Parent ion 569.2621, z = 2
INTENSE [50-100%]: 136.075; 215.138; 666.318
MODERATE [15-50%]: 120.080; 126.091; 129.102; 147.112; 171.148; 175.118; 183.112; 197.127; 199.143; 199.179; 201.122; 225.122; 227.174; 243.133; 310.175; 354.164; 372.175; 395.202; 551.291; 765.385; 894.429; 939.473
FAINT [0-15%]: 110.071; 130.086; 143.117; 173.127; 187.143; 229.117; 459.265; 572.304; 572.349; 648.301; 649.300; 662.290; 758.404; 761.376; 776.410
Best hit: DGDDYILNGR [favoured]
Measured neutral mass: 1136.510 Da
Labelled peaks: 136.075 -> imm(Y), 175.118 -> y1, 459.265 -> y4, 572.349 -> y5

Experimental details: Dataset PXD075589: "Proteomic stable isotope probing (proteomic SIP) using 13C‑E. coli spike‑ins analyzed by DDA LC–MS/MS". The proteins underwent trypsin digestion. Note that the data were acquired on Orbitrap Fusion with HCD fragmentation.